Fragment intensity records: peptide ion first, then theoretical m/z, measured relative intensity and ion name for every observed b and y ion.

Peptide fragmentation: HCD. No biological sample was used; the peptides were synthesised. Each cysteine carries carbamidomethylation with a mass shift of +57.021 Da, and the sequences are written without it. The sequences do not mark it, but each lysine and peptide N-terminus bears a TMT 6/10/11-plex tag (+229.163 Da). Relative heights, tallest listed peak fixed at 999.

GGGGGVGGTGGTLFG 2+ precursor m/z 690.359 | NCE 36
```
223.108=410 y2
336.192=390 y3
401.235=120 b3
515.278=440 b5
614.346=999 b6
671.367=519 b7
728.389=480 b8
829.437=430 b9
886.458=200 b10
943.479=290 b11
1044.527=330 b12
1157.611=90 b13
```

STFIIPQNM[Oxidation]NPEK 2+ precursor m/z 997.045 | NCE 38
```
317.202=170 b1
376.276=380 y1
418.250=310 b2
505.318=30 y2
565.318=969 b3
601.805=20 y8++
602.371=609 y3
678.402=999 b4
716.414=130 y4
791.486=460 b5
977.492=10 y6
1016.598=10 b7
1202.604=50 y8
```

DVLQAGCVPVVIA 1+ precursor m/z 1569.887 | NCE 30
```
345.197=20 b1
444.266=40 b2
498.329=50 y5
557.350=60 b3
685.408=150 b4
756.445=200 b5
813.467=70 b6
973.497=410 b7
1072.566=999 b8
1169.619=20 b9
1268.687=180 b10
1367.755=210 b11
1480.839=170 b12
```

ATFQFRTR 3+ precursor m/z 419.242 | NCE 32
```
175.119=230 y1
276.167=200 y2
301.207=220 b1
402.255=999 b2
427.735=80 y6++
478.259=170 y7++
490.779=70 b6++
541.303=130 b7++
549.323=549 b3
579.336=60 y4
677.382=190 b4
707.395=40 y5
824.450=40 b5
854.463=30 y6
955.511=30 y7
```

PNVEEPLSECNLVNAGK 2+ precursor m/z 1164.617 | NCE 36
```
376.276=350 y1
433.297=440 y2
441.266=370 b2
504.334=350 y3
540.334=350 b3
618.377=669 y4
669.377=759 b4
717.446=330 y5
798.419=999 b5
830.530=120 y6
895.472=100 b6
944.573=100 y7
1008.556=300 b7
1095.588=150 b8
1104.603=160 y8
1224.631=160 b9
1233.646=100 y9
1320.678=160 y10
1384.662=80 b10
1498.704=160 b11
1530.815=350 y12
1611.789=100 b12
1659.857=40 y13
1710.857=70 b13
1788.900=60 y14
```

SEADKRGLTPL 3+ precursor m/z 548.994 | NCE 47
```
229.155=999 y2
317.202=160 b1
330.202=60 y3
446.245=320 b2
495.287=180 b5++
507.337=200 y7++
517.282=160 b3
573.338=10 b6++
600.369=30 y9++
601.848=20 b7++
632.309=589 b4
658.390=20 b8++
664.890=10 y10++
708.914=10 b9++
```

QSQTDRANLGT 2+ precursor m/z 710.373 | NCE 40
```
120.066=50 y1
177.087=70 y2
358.229=799 b1
445.261=380 b2
473.251=400 b6++
565.791=420 b8++
573.319=480 b3
622.333=130 b9++
631.352=999 y6
650.844=220 b10++
674.367=310 b4
746.379=110 y7
789.394=839 b5
847.427=140 y8
1062.517=519 y10
```